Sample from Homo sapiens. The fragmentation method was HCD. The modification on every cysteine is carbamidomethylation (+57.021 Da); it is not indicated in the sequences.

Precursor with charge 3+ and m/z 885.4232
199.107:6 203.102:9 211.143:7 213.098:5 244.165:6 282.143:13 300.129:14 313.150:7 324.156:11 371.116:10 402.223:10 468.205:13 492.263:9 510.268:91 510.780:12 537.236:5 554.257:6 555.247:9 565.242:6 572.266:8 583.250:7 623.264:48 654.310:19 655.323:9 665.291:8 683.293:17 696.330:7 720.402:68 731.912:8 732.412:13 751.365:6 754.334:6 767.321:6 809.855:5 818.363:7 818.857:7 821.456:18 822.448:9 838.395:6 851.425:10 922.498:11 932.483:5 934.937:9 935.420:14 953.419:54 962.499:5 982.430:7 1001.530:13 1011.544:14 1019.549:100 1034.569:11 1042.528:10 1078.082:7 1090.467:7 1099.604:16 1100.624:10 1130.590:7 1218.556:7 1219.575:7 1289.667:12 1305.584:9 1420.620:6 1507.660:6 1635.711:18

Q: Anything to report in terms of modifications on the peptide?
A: No modifications to list.

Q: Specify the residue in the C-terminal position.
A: It is histidine (H).

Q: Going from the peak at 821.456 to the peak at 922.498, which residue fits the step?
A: The residue mass of threonine (T) is 101.048, which matches the gap of 101.042.

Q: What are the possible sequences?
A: DSKPPEPSDPPASDSQPTTPLPLSGH
Posterior probability: 0.99

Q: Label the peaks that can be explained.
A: y10 at 1019.549, y5 at 510.268, y7 at 720.402, b9 at 953.419, internal PPEPSD at 623.264, b6 at 654.310, y8 at 821.456, b16 at 1635.711, y3 at 300.129, b9-H2O at 935.420, b9-H2O++ at 468.205, y10-H2O at 1001.530, y9 at 922.498, internal PPE at 324.156, y17++ at 851.425, y8-H2O++ at 402.223, b13 at 1305.584, y5-H2O at 492.263, internal TT at 203.102, b16++ M+1 at 818.857, internal PL at 211.143, y11-NH3 at 1130.590, b12 at 1218.556, b16++ at 818.363, b3-H2O at 313.150, b7 at 751.365, b8 at 838.395, b15 at 1507.660, b14 at 1420.620, internal PT at 199.107, b15++ at 754.334, y2 at 213.098, b16-NH3++ at 809.855